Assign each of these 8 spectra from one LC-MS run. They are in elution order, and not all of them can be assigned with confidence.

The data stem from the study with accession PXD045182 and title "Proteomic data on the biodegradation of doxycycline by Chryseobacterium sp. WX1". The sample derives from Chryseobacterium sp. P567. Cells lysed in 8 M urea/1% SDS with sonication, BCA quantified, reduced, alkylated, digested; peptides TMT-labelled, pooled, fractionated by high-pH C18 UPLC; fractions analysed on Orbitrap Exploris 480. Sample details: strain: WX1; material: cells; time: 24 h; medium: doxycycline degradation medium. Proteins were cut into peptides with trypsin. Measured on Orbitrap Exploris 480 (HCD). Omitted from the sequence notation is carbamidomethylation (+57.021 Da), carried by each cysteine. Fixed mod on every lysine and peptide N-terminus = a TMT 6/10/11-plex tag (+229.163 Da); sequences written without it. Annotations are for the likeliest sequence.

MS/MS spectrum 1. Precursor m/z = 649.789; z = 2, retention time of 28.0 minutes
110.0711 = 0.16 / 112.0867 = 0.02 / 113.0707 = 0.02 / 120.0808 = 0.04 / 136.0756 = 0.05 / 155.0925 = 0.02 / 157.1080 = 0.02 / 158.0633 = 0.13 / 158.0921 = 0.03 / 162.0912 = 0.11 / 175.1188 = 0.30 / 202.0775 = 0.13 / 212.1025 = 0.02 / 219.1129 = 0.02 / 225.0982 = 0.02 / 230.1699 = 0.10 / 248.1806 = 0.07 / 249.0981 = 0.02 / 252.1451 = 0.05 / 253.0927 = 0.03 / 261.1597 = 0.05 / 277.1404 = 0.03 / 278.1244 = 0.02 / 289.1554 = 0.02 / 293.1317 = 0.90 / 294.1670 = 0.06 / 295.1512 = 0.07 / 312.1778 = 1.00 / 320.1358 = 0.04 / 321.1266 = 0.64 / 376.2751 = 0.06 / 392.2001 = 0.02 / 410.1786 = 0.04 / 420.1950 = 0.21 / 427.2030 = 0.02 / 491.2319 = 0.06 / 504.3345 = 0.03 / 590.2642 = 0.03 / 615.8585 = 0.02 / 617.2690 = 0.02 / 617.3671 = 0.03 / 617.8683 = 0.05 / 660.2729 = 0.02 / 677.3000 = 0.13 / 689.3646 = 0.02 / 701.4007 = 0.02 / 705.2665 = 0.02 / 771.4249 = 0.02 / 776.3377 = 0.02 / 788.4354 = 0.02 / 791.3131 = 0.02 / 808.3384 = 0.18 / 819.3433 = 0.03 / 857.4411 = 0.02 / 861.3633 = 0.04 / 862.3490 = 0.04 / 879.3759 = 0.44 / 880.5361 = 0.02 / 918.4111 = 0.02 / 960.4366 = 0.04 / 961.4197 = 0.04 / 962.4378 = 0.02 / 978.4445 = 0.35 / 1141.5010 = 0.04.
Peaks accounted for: no assignments
Match: none found
Observed mass: 1297.563 Da

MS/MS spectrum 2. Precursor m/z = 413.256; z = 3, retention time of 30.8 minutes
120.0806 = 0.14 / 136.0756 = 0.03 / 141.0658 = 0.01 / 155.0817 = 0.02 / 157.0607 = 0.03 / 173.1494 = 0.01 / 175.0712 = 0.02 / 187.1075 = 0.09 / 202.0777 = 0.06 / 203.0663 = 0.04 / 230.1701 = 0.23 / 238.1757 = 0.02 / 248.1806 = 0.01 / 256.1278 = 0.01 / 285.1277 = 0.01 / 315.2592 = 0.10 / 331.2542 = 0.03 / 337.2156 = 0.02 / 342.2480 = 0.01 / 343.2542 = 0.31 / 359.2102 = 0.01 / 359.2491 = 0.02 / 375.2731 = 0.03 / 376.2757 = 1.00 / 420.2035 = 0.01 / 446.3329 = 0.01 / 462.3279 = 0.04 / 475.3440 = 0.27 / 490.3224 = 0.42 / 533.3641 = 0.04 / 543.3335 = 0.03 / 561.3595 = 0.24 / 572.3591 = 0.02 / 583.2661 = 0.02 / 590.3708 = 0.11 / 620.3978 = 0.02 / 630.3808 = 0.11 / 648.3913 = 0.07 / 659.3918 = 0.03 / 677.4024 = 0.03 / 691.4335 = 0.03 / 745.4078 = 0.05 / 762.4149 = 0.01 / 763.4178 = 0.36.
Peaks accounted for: {"y1 +K": 376.2757, "y2 +V": 475.3440, "y2²⁺": 238.1757, "y3 +D": 590.3708, "y4 +S": 677.4024, "b1 +I": 343.2542, "b2 +F": 490.3224, "b3 +A": 561.3595, "b4 +S": 648.3913, "b5 +D": 763.4178, "y1-NH3": 359.2491, "y3-H2O": 572.3591, "y4-H2O": 659.3918, "b4-H2O": 630.3808, "b5-H2O": 745.4078, "a1": 315.2592, "a2": 462.3279, "a3": 533.3641, "a4": 620.3978, "SD-CO internal": 175.0712, "SD internal": 203.0663, "Imm-F": 120.0806, "whole tag": 230.1701}
Match: IFASDVK (prob. 0.95)
Modified residues: only the fixed ones
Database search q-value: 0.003
Observed mass: 1236.746 Da

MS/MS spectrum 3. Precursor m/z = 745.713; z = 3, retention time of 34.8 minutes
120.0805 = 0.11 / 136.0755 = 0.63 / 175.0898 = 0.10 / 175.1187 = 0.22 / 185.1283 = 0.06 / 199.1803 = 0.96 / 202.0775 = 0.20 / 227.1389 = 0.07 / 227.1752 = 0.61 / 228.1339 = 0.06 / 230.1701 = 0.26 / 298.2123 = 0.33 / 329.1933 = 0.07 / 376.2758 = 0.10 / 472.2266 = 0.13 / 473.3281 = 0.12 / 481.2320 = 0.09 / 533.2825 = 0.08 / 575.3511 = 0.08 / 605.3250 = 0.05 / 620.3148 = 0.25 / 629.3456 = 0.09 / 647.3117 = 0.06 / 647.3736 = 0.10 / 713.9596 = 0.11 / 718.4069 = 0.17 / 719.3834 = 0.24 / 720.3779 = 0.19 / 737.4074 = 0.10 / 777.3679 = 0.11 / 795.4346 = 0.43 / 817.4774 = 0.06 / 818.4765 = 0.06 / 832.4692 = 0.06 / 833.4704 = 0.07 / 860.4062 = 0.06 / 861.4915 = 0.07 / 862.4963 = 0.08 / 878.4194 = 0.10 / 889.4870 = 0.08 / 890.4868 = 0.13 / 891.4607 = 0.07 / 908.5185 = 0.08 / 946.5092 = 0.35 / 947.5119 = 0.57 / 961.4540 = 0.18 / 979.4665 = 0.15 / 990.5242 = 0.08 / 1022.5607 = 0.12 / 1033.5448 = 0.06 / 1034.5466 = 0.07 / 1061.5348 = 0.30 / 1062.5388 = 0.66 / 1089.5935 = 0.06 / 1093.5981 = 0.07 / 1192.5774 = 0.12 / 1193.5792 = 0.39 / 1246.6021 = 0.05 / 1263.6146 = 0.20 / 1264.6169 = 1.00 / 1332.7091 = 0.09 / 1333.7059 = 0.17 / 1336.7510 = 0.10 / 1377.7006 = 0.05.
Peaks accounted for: {"y1 +R": 175.1187, "y5": 575.3511, "y7 +GY": 795.4346, "y8 +I": 908.5185, "y9 +N": 1022.5607, "y10 +A": 1093.5981, "b3 +FNN": 605.3250, "b5 +DG": 777.3679, "b6 +T": 878.4194, "b7 +T": 979.4665, "y11-NH3²⁺": 620.3148, "b6-H2O": 860.4062, "b7-H2O": 961.4540, "Imm-F": 120.0805, "Imm-Y": 136.0755, "whole tag": 230.1701}
Match: FNNDGTTYANIGYSTVLR (prob. 0.99)
Modified residues: only the fixed ones
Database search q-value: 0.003
Observed mass: 2234.117 Da

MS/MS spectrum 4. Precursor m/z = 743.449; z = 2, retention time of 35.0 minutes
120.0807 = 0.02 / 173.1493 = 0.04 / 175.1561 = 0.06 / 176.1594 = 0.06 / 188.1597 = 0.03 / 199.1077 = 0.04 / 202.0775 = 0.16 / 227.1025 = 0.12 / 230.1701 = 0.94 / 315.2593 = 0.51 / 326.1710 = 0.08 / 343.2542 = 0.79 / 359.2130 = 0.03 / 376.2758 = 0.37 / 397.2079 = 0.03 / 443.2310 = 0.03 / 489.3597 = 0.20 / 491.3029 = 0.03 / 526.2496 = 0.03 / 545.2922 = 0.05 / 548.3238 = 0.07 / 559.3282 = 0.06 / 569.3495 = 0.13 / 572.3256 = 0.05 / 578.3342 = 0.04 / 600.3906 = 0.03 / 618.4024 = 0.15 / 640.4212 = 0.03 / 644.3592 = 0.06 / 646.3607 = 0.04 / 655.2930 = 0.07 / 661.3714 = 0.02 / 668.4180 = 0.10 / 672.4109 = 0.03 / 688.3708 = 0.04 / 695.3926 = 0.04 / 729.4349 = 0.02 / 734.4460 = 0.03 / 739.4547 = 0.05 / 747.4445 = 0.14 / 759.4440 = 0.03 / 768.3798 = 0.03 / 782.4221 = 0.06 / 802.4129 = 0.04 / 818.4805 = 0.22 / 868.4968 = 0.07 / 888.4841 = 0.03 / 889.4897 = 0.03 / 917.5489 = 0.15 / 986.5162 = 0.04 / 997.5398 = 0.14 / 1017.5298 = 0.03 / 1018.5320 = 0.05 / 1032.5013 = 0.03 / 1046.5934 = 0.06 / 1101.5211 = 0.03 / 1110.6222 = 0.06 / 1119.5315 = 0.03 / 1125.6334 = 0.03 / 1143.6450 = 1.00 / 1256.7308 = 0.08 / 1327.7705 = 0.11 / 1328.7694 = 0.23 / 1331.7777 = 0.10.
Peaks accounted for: {"y1 +K": 376.2758, "y2 +I": 489.3597, "y3 +E": 618.4024, "y4 +E": 747.4445, "y5 +A": 818.4805, "y6 +V": 917.5489, "y7 +E": 1046.5934, "y8 +P": 1143.6450, "y8²⁺": 572.3256, "b1 +L": 343.2542, "b3 +PE": 569.3495, "b4 +V": 668.4180, "b5 +A": 739.4547, "b6 +E": 868.4968, "b7 +E": 997.5398, "b8 +I": 1110.6222, "y3-H2O": 600.3906, "y4-H2O": 729.4349, "y8-H2O": 1125.6334, "a1": 315.2593, "a4": 640.4212, "p-H2O²⁺": 734.4460, "PE-CO internal": 199.1077, "PE internal": 227.1025, "PEV internal": 326.1710, "PEVA internal": 397.2079, "PEVAE internal": 526.2496, "PEVAEE internal": 655.2930, "whole tag": 230.1701}
Match: LPEVAEEIK (prob. 0.99)
Modified residues: only the fixed ones
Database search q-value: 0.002
Observed mass: 1484.883 Da

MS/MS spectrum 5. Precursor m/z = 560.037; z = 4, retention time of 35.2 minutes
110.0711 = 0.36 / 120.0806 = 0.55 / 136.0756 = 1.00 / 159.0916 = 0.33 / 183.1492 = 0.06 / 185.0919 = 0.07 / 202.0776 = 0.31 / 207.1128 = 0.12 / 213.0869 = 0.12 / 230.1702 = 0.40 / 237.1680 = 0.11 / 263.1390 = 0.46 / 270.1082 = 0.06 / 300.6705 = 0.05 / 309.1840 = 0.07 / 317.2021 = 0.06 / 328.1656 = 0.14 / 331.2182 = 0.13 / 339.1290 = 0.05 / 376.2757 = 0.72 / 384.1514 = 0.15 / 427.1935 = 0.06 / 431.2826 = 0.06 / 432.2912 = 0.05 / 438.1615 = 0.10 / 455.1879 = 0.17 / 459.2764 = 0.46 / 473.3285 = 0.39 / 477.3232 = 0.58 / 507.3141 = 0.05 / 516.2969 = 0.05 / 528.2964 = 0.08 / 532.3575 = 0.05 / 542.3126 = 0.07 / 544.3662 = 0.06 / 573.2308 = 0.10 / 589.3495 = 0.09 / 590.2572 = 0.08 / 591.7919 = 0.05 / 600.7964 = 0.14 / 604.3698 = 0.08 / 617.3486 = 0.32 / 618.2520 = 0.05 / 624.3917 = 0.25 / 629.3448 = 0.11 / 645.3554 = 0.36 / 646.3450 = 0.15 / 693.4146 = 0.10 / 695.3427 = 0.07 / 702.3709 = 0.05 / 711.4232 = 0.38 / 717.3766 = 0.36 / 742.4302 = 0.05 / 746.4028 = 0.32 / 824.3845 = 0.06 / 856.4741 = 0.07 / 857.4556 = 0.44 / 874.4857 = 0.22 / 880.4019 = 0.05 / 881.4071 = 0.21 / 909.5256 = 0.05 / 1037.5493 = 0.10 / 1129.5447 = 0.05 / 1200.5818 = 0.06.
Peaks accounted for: {"y1 +K": 376.2757, "y2 +T": 477.3232, "y3 +F": 624.3917, "y4 +S": 711.4232, "y5 +Y": 874.4857, "y6 +Y": 1037.5493, "b1 +T": 331.2182, "b2 +Q": 459.2764, "b3 +W": 645.3554, "b4 +T": 746.4028, "b8": 1129.5447, "b9 +A": 1200.5818, "y4-H2O": 693.4146, "y5-H2O": 856.4741, "y5-NH3": 857.4556, "a2": 431.2826, "PD-CO internal": 185.0919, "PD internal": 213.0869, "PDG internal": 270.1082, "PDGN internal": 384.1514, "PDGNA internal": 455.1879, "PDGNAY internal": 618.2520, "Imm-F": 120.0806, "Imm-Y": 136.0756, "Imm-W": 159.0916, "whole tag": 230.1702}
Match: TQWTPDGNAYYSFTK (prob. 0.99)
Modified residues: only the fixed ones
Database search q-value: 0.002
Observed mass: 2236.119 Da

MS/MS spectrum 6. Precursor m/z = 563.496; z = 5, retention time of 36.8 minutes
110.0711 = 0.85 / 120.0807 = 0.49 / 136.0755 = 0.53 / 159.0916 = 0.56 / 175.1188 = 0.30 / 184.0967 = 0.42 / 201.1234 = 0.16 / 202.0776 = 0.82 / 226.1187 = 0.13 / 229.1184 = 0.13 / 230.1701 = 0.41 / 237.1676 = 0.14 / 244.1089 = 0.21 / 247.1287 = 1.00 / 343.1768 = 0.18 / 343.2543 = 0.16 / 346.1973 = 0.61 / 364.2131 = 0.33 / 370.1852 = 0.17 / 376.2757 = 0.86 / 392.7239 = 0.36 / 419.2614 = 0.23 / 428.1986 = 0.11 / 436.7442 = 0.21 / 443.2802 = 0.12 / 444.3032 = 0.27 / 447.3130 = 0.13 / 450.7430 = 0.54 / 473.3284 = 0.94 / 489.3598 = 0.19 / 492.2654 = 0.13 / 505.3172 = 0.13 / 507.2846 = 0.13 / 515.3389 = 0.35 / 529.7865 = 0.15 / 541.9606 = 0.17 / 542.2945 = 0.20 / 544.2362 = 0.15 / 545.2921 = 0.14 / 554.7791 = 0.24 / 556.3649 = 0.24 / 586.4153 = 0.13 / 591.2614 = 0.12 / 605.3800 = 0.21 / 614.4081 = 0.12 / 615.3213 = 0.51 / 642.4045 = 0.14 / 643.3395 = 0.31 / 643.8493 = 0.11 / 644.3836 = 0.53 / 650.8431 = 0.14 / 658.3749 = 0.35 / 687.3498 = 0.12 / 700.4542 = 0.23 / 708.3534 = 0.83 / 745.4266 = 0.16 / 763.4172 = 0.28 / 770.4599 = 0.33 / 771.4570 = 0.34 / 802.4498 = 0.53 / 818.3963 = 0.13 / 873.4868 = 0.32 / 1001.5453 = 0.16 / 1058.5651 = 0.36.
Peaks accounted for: {"y1 +K": 376.2757, "y2 +P": 473.3284, "y2²⁺": 237.1676, "y3 +L": 586.4153, "y4 +N": 700.4542, "y5²⁺ +H": 419.2614, "y9²⁺": 643.3395, "b4": 763.4172, "b5²⁺ +H": 450.7430, "b6²⁺ +L": 507.2846, "b8²⁺ +TD": 615.3213, "b9²⁺ +A": 650.8431, "b10²⁺ +D": 708.3534, "Imm-H": 110.0711, "Imm-F": 120.0807, "Imm-Y": 136.0755, "whole tag": 230.1701}
Match: YIQEHLTDADIDDAFHNLPK (prob. 0.99)
Modified residues: only the fixed ones
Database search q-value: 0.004
Observed mass: 2812.444 Da

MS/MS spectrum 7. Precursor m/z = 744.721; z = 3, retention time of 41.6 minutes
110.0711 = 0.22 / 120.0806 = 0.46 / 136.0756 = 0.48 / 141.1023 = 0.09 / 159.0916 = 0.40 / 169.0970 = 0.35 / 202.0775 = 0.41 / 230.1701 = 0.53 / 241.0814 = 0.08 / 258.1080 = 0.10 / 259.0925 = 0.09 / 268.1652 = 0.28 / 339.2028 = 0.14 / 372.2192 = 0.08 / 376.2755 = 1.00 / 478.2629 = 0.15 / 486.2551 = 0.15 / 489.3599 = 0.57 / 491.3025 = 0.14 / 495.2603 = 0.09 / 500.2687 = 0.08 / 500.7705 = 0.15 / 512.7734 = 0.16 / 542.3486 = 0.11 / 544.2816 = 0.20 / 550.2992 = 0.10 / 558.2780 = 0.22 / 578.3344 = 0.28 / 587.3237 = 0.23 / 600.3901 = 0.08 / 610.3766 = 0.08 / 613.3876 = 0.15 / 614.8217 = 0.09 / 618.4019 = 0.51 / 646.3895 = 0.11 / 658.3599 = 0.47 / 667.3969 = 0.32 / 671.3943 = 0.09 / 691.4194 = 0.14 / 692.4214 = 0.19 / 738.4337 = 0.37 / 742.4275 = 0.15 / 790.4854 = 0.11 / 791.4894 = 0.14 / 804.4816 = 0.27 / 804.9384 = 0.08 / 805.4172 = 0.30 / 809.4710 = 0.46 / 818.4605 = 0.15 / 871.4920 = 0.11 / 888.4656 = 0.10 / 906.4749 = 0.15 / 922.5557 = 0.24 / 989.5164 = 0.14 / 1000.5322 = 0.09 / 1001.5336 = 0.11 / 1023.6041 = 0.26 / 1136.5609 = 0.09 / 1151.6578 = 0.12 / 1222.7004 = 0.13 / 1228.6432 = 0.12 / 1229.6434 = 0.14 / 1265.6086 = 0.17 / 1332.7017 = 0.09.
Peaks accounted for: {"y1 +K": 376.2755, "y2 +L": 489.3599, "y3 +E": 618.4019, "y4 +W": 804.4816, "b3 +EID": 587.3237, "b4 +A": 658.3599, "b6 +FT": 906.4749, "b8 +TE": 1136.5609, "b9 +E": 1265.6086, "y3-H2O": 600.3901, "b6-H2O": 888.4656, "b7-H2O": 989.5164, "Imm-F": 120.0806, "Imm-Y": 136.0756, "Imm-W": 159.0916, "whole tag": 230.1701}
Match: EIDAFTTEEYWELK (prob. 0.99)
Modified residues: only the fixed ones
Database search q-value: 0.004
Observed mass: 2231.141 Da
Likely co-fragmented peptide: QIAAEQELDLVVISDK/3 at m/z 743.76, with y2 491.3025, b3 542.3486, y3 578.3344, b4 613.3876, y4 691.4194, b5 742.4275, y5 790.4854

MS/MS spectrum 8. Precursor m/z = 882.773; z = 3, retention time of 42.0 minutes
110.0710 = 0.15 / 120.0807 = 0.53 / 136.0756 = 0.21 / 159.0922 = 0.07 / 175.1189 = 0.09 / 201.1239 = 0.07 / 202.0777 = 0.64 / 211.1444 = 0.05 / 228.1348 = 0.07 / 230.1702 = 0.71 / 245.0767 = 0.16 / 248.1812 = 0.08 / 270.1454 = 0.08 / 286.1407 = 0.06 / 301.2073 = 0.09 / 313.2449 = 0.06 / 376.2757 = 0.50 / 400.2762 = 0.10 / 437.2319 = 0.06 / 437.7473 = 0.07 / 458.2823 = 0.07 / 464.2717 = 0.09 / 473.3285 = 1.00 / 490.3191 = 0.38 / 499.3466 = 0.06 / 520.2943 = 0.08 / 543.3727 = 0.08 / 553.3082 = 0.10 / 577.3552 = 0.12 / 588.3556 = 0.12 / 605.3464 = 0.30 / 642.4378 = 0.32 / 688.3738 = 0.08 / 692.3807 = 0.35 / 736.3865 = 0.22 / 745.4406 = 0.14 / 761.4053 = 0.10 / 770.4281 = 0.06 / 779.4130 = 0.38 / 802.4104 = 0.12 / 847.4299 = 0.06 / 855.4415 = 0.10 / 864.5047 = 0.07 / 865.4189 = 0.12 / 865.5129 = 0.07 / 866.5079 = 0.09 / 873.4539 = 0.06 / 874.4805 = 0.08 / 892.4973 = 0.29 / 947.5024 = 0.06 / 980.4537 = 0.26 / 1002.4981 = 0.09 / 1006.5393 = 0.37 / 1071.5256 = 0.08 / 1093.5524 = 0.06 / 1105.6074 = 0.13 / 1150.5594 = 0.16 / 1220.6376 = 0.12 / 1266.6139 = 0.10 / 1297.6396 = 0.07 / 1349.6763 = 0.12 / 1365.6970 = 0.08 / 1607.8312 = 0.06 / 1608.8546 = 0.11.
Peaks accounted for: {"y1 +K": 376.2757, "y2 +N": 490.3191, "y3 +D": 605.3464, "y4 +M": 736.3865, "y6 +DE": 980.4537, "y8 +GL": 1150.5594, "y9 +F": 1297.6396, "b2 +YA": 464.2717, "b3 +L": 577.3552, "b4 +D": 692.3807, "b5 +S": 779.4130, "b6 +L": 892.4973, "b7 +N": 1006.5393, "b8 +V": 1105.6074, "b9 +D": 1220.6376, "b10 +E": 1349.6763, "b5-H2O": 761.4053, "b6-H2O": 874.4805, "a6": 864.5047, "SL internal": 201.1239, "LN internal": 228.1348, "DE internal": 245.0767, "GLD internal": 286.1407, "Imm-F": 120.0807, "Imm-Y": 136.0756, "whole tag": 230.1702}
Match: YALDSLNVDEFGLDEMDNK (prob. 0.99)
Modified residues: only the fixed ones
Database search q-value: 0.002
Observed mass: 2645.297 Da